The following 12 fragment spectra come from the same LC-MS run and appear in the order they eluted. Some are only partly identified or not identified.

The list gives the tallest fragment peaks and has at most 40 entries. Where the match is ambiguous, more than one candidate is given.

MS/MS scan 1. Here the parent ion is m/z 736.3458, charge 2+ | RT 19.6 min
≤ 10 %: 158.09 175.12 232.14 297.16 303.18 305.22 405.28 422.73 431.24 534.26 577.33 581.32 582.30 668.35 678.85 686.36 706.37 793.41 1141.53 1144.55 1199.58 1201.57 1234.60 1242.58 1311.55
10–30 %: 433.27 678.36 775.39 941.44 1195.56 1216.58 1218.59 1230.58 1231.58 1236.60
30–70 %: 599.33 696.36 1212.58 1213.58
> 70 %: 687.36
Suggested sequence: (+304.21)-QGSES(+79.97)PAQAGR (confidence 99%)
Marked peaks: y1 = 175.12, y2 = 232.14, y3 = 303.18, y4 = 431.24, y6 = 599.33, b1 = 433.27, b3 = 577.33, b4 = 706.37, y1-NH3 = 158.09, y6-NH3 = 582.30, y7-H3PO4 = 668.35, y10-H3PO4 = 941.44, b5-H3PO4 = 775.39, a1 = 405.28, precursor-H3PO4 2+ = 687.36, internal-PAQ = 297.16, cleaved tag = 305.22

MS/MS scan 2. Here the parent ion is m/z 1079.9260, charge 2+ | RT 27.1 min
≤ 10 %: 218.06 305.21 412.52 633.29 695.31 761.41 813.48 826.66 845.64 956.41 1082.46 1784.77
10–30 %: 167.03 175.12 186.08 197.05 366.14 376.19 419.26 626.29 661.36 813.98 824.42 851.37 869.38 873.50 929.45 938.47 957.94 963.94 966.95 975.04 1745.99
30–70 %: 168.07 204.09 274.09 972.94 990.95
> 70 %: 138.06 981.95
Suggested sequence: (+304.21)-NQGGYGGS(+79.97)SSSS(+79.97)SYGSGR (confidence 70%); or (+304.21)-NQGGYGGSS(+79.97)SSS(+79.97)SYGSGR (confidence 10%); or (+304.21)-NQGGYGGS(+79.97)SSS(+79.97)SSYGSGR (confidence 5%)
The fragments leave the site open.
Marked peaks, assuming the first: y1 = 175.12, y4 = 376.19, y6 = 626.29, b1 = 419.26, b4 = 661.36, b5 = 824.42, b7 = 938.47, y7-H3PO4 = 695.31, y9-H3PO4 = 869.38, y10-H3PO4 = 956.41, cleaved tag = 305.21

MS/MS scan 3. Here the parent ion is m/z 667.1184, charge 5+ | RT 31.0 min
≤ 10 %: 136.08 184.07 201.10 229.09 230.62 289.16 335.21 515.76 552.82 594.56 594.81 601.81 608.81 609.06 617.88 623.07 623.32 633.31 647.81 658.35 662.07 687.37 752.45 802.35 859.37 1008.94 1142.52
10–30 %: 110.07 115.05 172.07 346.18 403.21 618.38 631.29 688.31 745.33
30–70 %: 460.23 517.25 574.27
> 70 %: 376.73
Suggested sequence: (+304.21)-RAHT(+79.97)PTPGIYMGRPTHSGGGGGGGGGGGGGGGGR (confidence 85%); or (+304.21)-RAHTPT(+79.97)PGIYMGRPTHSGGGGGGGGGGGGGGGGR (confidence 5%)
The fragments leave the site open.
Marked peaks, assuming the first: y3 = 289.16, y4 = 346.18, y5 = 403.21, y6 = 460.23, y6 2+ = 230.62, y7 = 517.25, y8 = 574.27, y9 = 631.29, y10 = 688.31, y11 = 745.33, y12 = 802.35, y13 = 859.37, y25 2+ = 1008.94, y28 2+ = 1142.52, b3 2+ = 335.21, b8 2+ = 601.81, b9 2+ = 658.35, b4-H3PO4 = 752.45, b4-H3PO4 2+ = 376.73, b6-H2O 2+ = 515.76, b8-H3PO4 2+ = 552.82, internal-GG = 115.05, internal-GGG = 172.07, internal-GGGG = 229.09, imm. H = 110.07, imm. Y = 136.08

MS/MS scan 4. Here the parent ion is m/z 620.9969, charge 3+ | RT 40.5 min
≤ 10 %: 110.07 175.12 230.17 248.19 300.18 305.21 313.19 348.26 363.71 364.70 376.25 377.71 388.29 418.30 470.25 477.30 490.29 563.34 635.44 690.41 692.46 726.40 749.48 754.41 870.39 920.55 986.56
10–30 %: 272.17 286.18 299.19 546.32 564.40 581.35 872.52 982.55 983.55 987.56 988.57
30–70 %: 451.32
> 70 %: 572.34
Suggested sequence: (+304.21)-ATS(+79.97)PEAGGGGGALK(+304.21) (confidence 99%)
Marked peaks: y1 = 451.32, y2 = 564.40, y3 = 635.44, y4 = 692.46, y5 = 749.48, y8 = 920.55, b1 = 376.25, b2 = 477.30, b5 = 870.39, b3-H3PO4 = 546.32, a1 = 348.26, cleaved tag = 305.21

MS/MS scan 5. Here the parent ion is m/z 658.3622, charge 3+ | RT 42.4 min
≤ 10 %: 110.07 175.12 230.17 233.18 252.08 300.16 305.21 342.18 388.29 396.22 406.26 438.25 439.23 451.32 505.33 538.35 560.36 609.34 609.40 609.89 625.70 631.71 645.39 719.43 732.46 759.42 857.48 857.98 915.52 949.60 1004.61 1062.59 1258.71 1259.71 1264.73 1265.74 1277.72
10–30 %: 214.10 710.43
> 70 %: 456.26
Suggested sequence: (+304.21)-TVAS(+79.97)IK(+304.21)NDPPSR (confidence 90%)
Marked peaks: y1 = 175.12, y4 = 456.26, b1 = 406.26, b2 = 505.33, b8 2+ = 759.42, y3-NH3 = 342.18, y4-H2O = 438.25, y4-NH3 = 439.23, b4-H3PO4 = 645.39, b8-H3PO4 2+ = 710.43, precursor-H3PO4 3+ = 625.70, cleaved tag = 305.21

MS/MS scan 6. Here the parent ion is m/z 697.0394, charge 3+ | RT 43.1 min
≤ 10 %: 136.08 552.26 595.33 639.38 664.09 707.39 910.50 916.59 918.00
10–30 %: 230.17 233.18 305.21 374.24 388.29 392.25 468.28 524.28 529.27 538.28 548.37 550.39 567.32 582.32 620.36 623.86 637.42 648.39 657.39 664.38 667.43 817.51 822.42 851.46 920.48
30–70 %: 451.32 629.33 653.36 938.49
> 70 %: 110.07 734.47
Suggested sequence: (+304.21)-YNAPTSHVT(+79.97)PSVK(+304.21) (confidence 99%)
Marked peaks: y1 = 451.32, y2 = 550.39, y3 = 637.42, y4 = 734.47, b1 = 468.28, b2 = 582.32, b3 = 653.36, b5 = 851.46, b6 = 938.49, b7 2+ = 538.28, y5-H3PO4 = 817.51, b6-H2O = 920.48, b7-H2O 2+ = 529.27, b9-H3PO4 2+ = 629.33, a6 = 910.50, precursor-H3PO4 3+ = 664.38, imm. H = 110.07, imm. Y = 136.08, cleaved tag = 305.21

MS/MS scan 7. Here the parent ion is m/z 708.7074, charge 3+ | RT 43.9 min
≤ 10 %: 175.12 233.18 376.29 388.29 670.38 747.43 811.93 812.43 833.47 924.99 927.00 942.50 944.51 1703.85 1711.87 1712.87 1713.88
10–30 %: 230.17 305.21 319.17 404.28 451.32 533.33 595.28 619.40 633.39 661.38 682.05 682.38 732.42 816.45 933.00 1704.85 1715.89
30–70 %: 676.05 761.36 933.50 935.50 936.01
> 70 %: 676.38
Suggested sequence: (+304.21)-VEQATK(+304.21)PS(+79.97)FESGR (confidence 99%)
Marked peaks: y1 = 175.12, y3 = 319.17, y5 = 595.28, b1 = 404.28, b2 = 533.33, b3 = 661.38, b4 = 732.42, b5 = 833.47, b6 2+ = 633.39, y7-H3PO4 = 761.36, y12-H3PO4 2+ = 811.93, a1 = 376.29, precursor-H3PO4 3+ = 676.05, cleaved tag = 305.21, precursor-H3PO4 3+ 13C = 676.38, y12-H3PO4 2+ 13C = 812.43

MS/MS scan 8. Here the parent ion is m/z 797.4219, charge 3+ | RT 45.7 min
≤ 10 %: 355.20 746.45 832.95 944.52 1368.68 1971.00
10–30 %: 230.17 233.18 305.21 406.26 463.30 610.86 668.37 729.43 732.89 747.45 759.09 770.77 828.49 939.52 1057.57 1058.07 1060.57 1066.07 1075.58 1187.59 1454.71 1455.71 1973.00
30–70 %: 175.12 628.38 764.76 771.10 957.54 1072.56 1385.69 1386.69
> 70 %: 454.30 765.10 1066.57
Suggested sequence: (+304.21)-TK(+304.21)S(+79.97)PTDDEVTPSAVVR (confidence 99%)
Marked peaks: y1 = 175.12, y6 = 628.38, y7 = 729.43, y8 = 828.49, y9 = 957.54, y10 = 1072.56, y11 = 1187.59, y13 = 1385.69, b1 = 406.26, y9-H2O = 939.52, y14-H3PO4 = 1454.71, b3-H3PO4 2+ = 454.30, b6-H3PO4 2+ = 610.86, b7-H3PO4 2+ = 668.37, b8-H3PO4 2+ = 732.89, b10-H3PO4 2+ = 832.95, precursor-H3PO4 3+ = 764.76, internal-PSAV = 355.20, cleaved tag = 305.21, precursor-H3PO4 3+ 13C = 765.10, y13 13C = 1386.69, y14-H3PO4 13C = 1455.71

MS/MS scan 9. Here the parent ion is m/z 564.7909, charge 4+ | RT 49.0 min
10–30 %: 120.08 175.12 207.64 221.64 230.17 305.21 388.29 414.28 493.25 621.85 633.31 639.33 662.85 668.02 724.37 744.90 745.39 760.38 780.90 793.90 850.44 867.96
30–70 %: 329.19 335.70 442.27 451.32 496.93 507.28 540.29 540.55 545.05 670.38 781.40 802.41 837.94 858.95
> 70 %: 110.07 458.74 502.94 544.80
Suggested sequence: (+304.21)-HIDFSLRS(+79.97)PYGGGRPGR (confidence 90%)
Marked peaks: y1 = 175.12, y3 = 329.19, y9 2+ = 458.74, b1 = 442.27, b1 2+ = 221.64, b3 = 670.38, b3 2+ = 335.70, y7-NH3 = 639.33, y10-H3PO4 2+ = 493.25, y14-H3PO4 2+ = 744.90, y16-H3PO4 2+ = 858.95, b8-H3PO4 2+ = 621.85, a1 = 414.28, precursor-H3PO4 4+ = 540.29, imm. H = 110.07, imm. F = 120.08, cleaved tag = 305.21, precursor-H3PO4 4+ 13C = 540.55

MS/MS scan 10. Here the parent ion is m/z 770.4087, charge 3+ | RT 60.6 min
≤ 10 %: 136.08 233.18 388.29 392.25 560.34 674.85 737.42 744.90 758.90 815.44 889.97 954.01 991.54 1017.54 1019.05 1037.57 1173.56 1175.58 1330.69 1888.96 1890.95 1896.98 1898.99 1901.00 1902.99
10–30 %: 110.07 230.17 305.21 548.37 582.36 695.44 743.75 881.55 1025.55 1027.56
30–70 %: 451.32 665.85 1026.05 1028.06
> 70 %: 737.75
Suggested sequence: (+304.21)-SVS(+79.97)QERLEDSVLMK(+304.21) (confidence 85%)
Marked peaks: y1 = 451.32, y2 = 582.36, y3 = 695.44, y5 = 881.55, b1 = 392.25, b3-H3PO4 = 560.34, b9-H3PO4 = 1330.69, b9-H3PO4 2+ = 665.85, b11-H3PO4 2+ = 758.90, b12-H3PO4 2+ = 815.44, precursor-H3PO4 3+ = 737.75, cleaved tag = 305.21

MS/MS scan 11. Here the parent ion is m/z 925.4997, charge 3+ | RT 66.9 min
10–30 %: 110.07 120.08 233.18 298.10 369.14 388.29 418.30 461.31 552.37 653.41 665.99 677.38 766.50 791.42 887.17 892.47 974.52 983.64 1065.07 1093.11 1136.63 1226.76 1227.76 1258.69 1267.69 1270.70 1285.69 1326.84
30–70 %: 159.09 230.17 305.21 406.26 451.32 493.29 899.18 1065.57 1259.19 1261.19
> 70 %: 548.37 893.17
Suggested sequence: (+304.21)-TSPSGGTWSSVVSGVPRLS(+79.97)PK(+304.21) (confidence 90%)
Marked peaks: y1 = 451.32, y2 = 548.37, b1 = 406.26, b2 = 493.29, b4 = 677.38, b6 = 791.42, b7 = 892.47, y6-H3PO4 = 983.64, y9-H3PO4 = 1226.76, b19-H3PO4 2+ = 1065.07, imm. W = 159.09, cleaved tag = 305.21, y9-H3PO4 13C = 1227.76

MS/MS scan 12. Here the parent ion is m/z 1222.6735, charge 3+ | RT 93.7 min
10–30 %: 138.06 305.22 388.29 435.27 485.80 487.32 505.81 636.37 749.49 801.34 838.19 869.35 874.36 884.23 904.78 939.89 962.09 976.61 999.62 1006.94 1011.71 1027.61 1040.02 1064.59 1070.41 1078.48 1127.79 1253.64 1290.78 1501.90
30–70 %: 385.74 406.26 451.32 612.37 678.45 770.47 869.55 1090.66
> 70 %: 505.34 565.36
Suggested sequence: (+304.21)-TVPPAVTGITFLSGGQSEEEASINLNAINK(+304.21) (confidence 90%)
Marked peaks: y1 = 451.32, y2 = 565.36, y3 = 678.45, y4 = 749.49, y6 = 976.61, y7 = 1090.66, y9 = 1290.78, b1 = 406.26, b2 = 505.34, b5 = 770.47, b6 = 869.55, b8 = 1027.61, b12 = 1501.90, b2-H2O = 487.32, a8 = 999.62, cleaved tag = 305.22

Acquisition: Taxonomy: Homo sapiens. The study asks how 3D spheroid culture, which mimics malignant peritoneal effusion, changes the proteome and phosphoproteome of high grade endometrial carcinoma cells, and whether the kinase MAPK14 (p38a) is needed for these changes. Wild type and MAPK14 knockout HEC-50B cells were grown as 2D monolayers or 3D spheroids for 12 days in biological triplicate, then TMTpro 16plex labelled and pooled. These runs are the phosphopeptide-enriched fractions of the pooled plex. Experimental condition: strain: HEC-50B; material: cells; time: 12 days culture; extract: phosphopeptides (Fe-NTA enrichment); mixed conditions: wild type and MAPK14 knockout, 2D monolayer and 3D spheroid; fraction: 3. Digest: trypsin. Instrument and fragmentation method: Orbitrap Exploris 480, HCD.